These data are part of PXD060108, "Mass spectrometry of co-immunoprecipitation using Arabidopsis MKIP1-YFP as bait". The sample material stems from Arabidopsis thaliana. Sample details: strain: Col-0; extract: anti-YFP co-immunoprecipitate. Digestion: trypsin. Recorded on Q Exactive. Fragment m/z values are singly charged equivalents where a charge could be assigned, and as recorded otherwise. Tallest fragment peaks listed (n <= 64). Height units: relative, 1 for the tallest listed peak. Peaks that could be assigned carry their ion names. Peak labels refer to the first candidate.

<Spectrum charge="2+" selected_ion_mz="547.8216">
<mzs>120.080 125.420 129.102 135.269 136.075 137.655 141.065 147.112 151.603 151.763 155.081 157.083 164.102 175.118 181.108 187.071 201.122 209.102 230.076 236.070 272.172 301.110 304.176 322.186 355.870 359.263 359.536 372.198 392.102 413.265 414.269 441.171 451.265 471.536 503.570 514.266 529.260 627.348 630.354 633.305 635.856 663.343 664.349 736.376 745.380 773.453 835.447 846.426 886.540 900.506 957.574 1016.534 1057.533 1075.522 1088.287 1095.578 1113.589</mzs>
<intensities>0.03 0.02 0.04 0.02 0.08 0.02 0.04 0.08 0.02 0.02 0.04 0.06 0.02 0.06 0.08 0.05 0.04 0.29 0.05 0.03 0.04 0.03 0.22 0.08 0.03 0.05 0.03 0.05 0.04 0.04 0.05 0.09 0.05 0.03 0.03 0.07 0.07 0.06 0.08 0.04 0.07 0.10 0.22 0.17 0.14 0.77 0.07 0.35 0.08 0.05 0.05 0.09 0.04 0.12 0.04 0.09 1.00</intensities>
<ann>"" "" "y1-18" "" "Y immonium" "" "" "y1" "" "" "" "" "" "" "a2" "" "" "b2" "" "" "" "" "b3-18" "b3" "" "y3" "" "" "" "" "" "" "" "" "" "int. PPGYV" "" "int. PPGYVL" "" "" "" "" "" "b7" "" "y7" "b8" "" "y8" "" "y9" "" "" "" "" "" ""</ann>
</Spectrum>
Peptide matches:
* HALPPGYVLK (prob. 99%)
PTMs: none
Formula: C53H83N13O12
Theoretical neutral mass: 1093.6284 Da
Error: +0.2 ppm
Matched intensity: 38%
Cleavages seen: 6 of 9
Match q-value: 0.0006
Neutral mass: 1093.629 Da
Residues the ladder does not order: P4-Y7